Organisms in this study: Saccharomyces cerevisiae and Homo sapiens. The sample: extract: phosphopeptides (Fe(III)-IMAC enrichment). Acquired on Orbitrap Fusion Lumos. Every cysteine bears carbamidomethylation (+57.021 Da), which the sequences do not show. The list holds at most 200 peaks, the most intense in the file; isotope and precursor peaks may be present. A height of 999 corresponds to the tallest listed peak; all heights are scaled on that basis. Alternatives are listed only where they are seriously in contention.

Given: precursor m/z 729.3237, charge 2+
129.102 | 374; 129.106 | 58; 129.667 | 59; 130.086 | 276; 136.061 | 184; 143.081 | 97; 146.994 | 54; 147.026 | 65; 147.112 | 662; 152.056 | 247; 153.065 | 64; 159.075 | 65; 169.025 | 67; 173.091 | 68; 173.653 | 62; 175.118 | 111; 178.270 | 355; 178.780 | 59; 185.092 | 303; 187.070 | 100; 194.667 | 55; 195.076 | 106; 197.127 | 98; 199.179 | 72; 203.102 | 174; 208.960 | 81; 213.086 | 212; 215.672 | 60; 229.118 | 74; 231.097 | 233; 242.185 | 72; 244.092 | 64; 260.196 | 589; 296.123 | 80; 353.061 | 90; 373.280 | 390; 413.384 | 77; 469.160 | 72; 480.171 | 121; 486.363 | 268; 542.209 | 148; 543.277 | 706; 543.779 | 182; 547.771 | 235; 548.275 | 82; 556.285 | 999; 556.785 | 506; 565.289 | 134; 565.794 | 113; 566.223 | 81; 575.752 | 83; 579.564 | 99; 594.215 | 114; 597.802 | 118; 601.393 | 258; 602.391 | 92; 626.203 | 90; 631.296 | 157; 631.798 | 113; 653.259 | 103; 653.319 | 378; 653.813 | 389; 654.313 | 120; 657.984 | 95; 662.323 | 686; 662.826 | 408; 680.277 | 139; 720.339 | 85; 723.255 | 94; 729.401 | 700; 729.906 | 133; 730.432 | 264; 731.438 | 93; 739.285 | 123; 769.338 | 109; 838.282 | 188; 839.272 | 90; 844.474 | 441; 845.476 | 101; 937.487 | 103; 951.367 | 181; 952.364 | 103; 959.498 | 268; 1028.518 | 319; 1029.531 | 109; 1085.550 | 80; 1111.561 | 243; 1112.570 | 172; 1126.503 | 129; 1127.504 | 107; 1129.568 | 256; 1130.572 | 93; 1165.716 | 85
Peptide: ETTS(ph)DNEDLLIK, probability 98%
Mods: phosphorylation on S4; Explained intensity: 32%; Order not shown by the fragments: E1-T2, N6-E7
Peak annotations: y1-H2O = 129.102; y1-NH3 = 130.086; y1 = 147.112; a2 = 203.102; b2-H2O = 213.086; b2 = 231.097; y2-H2O = 242.185; y2 = 260.196; y3 = 373.280; y4 = 486.363; y10-H3PO4^2+ = 565.289; y10-H3PO4^2+ isotope = 565.794; y5 = 601.393; y5 isotope = 602.391; y7 = 844.474; y7 isotope = 845.476; y8 = 959.498; y9-H3PO4 = 1028.518; y9-H3PO4 isotope = 1029.531; y9 = 1126.503; y9 isotope = 1127.504; y10-H3PO4 = 1129.568; y10-H3PO4 isotope = 1130.572